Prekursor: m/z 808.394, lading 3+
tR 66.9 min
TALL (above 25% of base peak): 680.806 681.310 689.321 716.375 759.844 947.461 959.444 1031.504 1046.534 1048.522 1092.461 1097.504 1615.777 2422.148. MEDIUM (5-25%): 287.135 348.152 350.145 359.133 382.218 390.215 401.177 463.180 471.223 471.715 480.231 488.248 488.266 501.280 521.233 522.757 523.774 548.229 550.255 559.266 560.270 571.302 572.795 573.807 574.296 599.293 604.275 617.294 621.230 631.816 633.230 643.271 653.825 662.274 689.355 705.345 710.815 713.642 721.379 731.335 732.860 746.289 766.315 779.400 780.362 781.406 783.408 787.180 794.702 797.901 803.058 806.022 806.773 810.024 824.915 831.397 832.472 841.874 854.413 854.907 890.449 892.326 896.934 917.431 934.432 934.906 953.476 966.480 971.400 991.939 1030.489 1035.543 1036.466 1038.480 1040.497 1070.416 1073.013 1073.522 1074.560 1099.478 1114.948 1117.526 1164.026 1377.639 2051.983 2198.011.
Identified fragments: 287.135: internal SAQ | 471.223: y4-NH3 | 471.715: y8-NH3²⁺ | 480.231: y8²⁺ | 488.266: y4 | 523.774: b10²⁺ | 550.255: y10-H2O²⁺ | 559.266: y10²⁺ | 599.293: y5-H2O | 617.294: y5 | 653.825: b12²⁺ | 662.274: internal PYSAQD | 680.806: y12-NH3²⁺ | 681.310: y12-NH3²⁺ iso1 | 689.321: y12²⁺ | 716.375: y6 | 732.860: b14²⁺ | 831.397: y7 | 854.413: b16²⁺ | 890.449: b8 | 947.461: b9 | 959.444: y8 | 1030.489: y9 | 1046.534: b10 | 1073.522: y20-H2O²⁺ | 1117.526: y10 | 1377.639: y12
Candidate sequences: {"KMN(deam)AMISLGVPYSAQDVENAQR": "75%"}

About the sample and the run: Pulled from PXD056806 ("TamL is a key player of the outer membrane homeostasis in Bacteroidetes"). The sample was taken from Flavobacterium johnsoniae. enzyme=trypsin. Measured on timsTOF Pro.